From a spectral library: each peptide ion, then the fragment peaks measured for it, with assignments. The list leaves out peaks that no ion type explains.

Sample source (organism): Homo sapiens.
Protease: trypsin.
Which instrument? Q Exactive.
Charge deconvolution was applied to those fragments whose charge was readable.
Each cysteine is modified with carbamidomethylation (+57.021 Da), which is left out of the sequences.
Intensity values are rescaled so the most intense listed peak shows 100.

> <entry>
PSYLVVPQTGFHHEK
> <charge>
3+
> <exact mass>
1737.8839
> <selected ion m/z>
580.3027
peak_mz | height % | assignment
120.082 | 100 | immonium F
136.077 | 80 | immonium Y
129.103 | 57 | y1-H2O
1080.533 | 30 | y9
147.114 | 28 | y1
461.244 | 28 | b4
855.416 | 26 | y7
185.093 | 22 | b2
348.157 | 21 | b3
157.098 | 21 | a2
130.087 | 18 | y1-NH3
413.217 | 17 | y3
560.305 | 16 | b5
330.147 | 15 | b3-H2O
167.083 | 12 | b2-H2O
754.370 | 11 | y6
433.247 | 11 | a4
687.376 | 11 | y12-H2O++
364.189 | 11 | internal-SYL
Reliability: 0.99

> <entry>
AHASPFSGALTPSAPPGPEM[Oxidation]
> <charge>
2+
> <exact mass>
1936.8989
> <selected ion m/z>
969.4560
peak_mz | height % | assignment
643.280 | 100 | y6
579.282 | 78 | y6-CH4SO
546.227 | 28 | y5
1040.527 | 22 | b11
939.478 | 18 | b10
1022.514 | 17 | b11-H2O
826.388 | 14 | b9
392.151 | 13 | y3
482.228 | 10 | y5-CH4SO
1295.649 | 10 | b14
1277.641 | 10 | b14-H2O
367.171 | 9 | b4
478.233 | 7 | internal-PPGPE
209.105 | 6 | b2
120.082 | 6 | immonium F
449.173 | 6 | y4
227.105 | 5 | internal-PE
625.273 | 5 | y6-H2O
1224.609 | 5 | b13
898.401 | 5 | y9
141.103 | 5 | internal-AP-CO
252.136 | 5 | internal-PPG
381.179 | 4 | internal-PGPE
911.476 | 4 | a10
755.355 | 4 | b8
280.142 | 4 | b3
199.109 | 4 | internal-TP
169.098 | 4 | internal-AP
611.298 | 3 | b6
215.141 | 3 | internal-LT
185.094 | 3 | internal-SP
284.128 | 3 | internal-GPE
460.224 | 3 | internal-PFSGA
573.309 | 3 | internal-PFSGAL
450.239 | 3 | internal-PSAPP
155.083 | 3 | internal-PG
385.176 | 3 | y4-CH4SO
166.054 | 3 | y1
Reliability: 0.95

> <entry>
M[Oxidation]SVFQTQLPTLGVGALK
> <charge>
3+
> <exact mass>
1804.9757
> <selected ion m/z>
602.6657
peak_mz | height % | assignment
855.535 | 100 | y9
334.145 | 44 | b3
120.082 | 41 | immonium F
544.350 | 31 | y6
692.310 | 27 | b6-H2O
388.258 | 25 | y4
657.435 | 25 | y7
758.483 | 23 | y8
235.076 | 22 | b2
147.114 | 17 | y1
481.215 | 15 | b4
129.103 | 15 | y1-H2O
609.275 | 13 | b5
369.216 | 11 | internal-PTLG
260.199 | 10 | y2
130.087 | 9 | y1-NH3
316.133 | 8 | b3-H2O
270.147 | 7 | b3-CH4SO
285.157 | 7 | internal-GVGA
214.120 | 6 | internal-GVG
487.327 | 6 | y5
Reliability: 0.99

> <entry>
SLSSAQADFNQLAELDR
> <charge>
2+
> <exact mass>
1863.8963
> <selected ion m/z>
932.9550
peak_mz | height % | assignment
1291.639 | 100 | y11
1220.601 | 81 | y10
1105.573 | 72 | y9
173.130 | 55 | a2
175.120 | 52 | y1
1419.697 | 50 | y12
201.125 | 40 | b2
958.503 | 40 | y8
603.316 | 36 | y5
716.401 | 27 | y6
1490.736 | 23 | y13
532.277 | 23 | y4
403.233 | 23 | y3
1402.671 | 22 | y12-NH3
844.463 | 19 | y7
120.082 | 16 | immonium F
200.104 | 16 | internal-AQ
270.146 | 15 | b3-H2O
357.179 | 13 | b4-H2O
1203.573 | 12 | y10-NH3
428.219 | 11 | b5-H2O
290.148 | 11 | y2
288.158 | 10 | b3
315.133 | 9 | internal-QAD
1664.807 | 9 | y15
159.078 | 9 | internal-SA
157.062 | 9 | internal-SS-H2O
287.137 | 8 | internal-SAQ
1273.624 | 7 | y11-H2O
175.073 | 6 | internal-SS
941.470 | 6 | y8-NH3
273.122 | 6 | y2-NH3
374.169 | 5 | internal-SSAQ
1401.692 | 5 | y12-H2O
314.174 | 5 | internal-LAE
446.228 | 5 | b5
Reliability: 0.99